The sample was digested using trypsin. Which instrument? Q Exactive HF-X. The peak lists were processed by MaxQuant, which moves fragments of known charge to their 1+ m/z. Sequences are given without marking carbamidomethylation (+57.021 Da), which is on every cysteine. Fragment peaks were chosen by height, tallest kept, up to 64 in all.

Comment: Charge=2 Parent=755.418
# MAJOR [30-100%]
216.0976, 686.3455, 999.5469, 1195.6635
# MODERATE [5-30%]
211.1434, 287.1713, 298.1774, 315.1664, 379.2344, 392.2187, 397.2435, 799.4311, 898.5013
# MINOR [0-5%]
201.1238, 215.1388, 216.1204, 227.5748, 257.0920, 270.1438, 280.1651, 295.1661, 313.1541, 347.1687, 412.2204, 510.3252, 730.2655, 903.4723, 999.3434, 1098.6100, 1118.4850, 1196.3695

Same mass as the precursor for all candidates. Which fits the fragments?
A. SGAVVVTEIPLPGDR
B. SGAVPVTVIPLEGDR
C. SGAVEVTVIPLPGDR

Best fit: B
Matches among the b and y ions: 4 for A, 10 for B and 4 for C.

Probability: 99%
Peak identities:
347.1687  y3+
686.3455  y6+
799.4311  y7+
898.5013  y8+
999.5469  y9+
1098.6100  y10+
1195.6635  y11+
216.0976  b3+
315.1664  b4+
412.2204  b5+
287.1713  a4+
201.1238  int(VT)
211.1434  int(IP)
280.1651  int(PVT-H2O)
298.1774  int(PVT)
397.2435  int(VPVT)
510.3252  int(PVTVI)